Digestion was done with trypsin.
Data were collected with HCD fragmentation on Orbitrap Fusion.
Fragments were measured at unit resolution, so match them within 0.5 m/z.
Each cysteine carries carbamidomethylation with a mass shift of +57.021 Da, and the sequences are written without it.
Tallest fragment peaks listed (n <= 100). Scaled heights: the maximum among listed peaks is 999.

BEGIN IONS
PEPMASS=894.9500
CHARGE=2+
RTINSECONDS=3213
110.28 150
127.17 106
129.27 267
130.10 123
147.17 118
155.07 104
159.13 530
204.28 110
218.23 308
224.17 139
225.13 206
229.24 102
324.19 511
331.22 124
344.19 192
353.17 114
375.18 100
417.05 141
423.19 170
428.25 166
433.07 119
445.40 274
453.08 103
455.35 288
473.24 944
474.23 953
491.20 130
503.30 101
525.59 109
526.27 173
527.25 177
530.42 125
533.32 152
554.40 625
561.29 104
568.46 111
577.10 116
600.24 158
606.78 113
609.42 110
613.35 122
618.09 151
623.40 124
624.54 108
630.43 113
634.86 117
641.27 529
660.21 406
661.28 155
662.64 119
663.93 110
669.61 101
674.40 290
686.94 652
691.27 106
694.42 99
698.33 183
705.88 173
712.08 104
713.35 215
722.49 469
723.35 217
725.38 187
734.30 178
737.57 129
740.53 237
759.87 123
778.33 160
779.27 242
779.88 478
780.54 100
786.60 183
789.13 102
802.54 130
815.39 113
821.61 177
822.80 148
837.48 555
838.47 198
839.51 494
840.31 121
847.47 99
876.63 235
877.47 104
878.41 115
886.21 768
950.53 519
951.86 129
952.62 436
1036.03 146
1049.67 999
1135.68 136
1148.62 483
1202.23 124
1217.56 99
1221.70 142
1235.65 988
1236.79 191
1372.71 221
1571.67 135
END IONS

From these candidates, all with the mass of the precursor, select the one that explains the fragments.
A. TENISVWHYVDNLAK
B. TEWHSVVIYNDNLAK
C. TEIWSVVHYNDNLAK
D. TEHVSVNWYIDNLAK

B, sequence TEWHSVVIYNDNLAK. Matched b and y ion counts: 10 for A, 24 for B, 16 for C and 12 for D.

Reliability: confident
Ions assigned: immonium H at 110.28, y1-18 at 129.27, y1 at 147.17, immonium W at 159.13, y2 at 218.23, y3 at 331.22, b3 at 417.05, y4-17 at 428.25, y4 at 445.40, y9(2+) at 525.59, a4 at 526.27, b4 at 554.40, a5 at 613.35, b5-18 at 623.40, b5 at 641.27, y6 at 674.40, y12(2+) at 686.94, b6-18 at 722.49, b6-18 isotope at 723.35, b6 at 740.53, y13(2+) at 779.88, y7 at 837.48, y7 isotope at 838.47, b7 at 839.51, b7 isotope at 840.31, precursor-18(2+) at 886.21, y8 at 950.53, b8 at 952.62, y9 at 1049.67, y10 at 1148.62, y11 at 1235.65, y11 isotope at 1236.79, y12 at 1372.71, b13 at 1571.67